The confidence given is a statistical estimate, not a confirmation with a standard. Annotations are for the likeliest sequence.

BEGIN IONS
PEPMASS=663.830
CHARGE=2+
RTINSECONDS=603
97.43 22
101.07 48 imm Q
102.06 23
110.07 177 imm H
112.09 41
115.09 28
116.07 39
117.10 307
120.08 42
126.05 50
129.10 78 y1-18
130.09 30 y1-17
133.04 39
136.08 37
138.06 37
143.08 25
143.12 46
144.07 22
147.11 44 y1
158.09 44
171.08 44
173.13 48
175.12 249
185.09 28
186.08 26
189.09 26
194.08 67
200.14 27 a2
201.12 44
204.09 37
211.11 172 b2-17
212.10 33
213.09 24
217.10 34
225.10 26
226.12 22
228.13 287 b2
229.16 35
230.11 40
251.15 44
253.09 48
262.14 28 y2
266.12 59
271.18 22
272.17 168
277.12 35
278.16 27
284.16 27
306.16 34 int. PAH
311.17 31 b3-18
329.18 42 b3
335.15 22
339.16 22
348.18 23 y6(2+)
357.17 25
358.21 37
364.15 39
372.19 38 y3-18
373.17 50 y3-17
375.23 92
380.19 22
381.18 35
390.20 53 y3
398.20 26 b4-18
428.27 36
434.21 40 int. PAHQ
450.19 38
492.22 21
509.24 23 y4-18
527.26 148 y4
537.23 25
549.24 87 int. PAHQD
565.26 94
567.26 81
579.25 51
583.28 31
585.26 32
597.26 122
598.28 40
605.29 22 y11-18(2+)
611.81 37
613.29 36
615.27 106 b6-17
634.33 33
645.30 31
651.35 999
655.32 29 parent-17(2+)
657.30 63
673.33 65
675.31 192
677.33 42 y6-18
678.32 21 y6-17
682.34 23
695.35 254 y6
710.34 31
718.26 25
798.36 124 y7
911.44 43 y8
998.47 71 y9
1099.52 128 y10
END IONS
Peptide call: VQTSLCPAHQDK, probability 0.99
Modifications: none
Chemical formula: C55H91N17O19S
Organism: Homo sapiens
Neutral mass: 1325.645 Da
Residues the ladder does not order: V1-Q2, P7-A8

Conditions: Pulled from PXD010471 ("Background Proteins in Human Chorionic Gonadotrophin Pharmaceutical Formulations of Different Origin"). The biological material was derived from Homo sapiens. Digestion enzyme: trypsin. The peptide ions were fragmented by HCD; the mass spectrometer was Q Exactive.